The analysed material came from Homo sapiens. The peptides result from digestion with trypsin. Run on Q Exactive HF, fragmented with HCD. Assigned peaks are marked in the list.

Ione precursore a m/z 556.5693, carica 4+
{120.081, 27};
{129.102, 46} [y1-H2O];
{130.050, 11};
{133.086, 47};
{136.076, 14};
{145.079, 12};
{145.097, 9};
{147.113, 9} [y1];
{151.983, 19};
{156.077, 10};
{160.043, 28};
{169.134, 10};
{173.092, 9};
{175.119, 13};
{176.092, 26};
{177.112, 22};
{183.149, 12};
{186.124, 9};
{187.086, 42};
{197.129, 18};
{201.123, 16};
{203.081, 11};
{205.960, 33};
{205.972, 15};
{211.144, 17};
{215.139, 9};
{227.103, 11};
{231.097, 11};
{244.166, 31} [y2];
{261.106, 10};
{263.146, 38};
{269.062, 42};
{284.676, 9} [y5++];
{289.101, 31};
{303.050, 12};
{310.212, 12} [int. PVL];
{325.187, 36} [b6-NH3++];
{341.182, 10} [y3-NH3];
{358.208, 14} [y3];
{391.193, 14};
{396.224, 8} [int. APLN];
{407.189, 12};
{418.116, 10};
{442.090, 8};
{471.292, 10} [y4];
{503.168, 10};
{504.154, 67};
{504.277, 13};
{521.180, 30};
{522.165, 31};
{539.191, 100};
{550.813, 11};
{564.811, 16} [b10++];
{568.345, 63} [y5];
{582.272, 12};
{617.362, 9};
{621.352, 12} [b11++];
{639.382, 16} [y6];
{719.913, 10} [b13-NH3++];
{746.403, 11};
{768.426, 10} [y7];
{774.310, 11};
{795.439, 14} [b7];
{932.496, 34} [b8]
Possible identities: {"LRVAPEEHPVLLTEAPLNPK": "very high"}
Calculated mass: 2222.2423 Da | Matched intensity: 28% | Observed mass: 2222.248 Da | Termini: one end was not made by the enzyme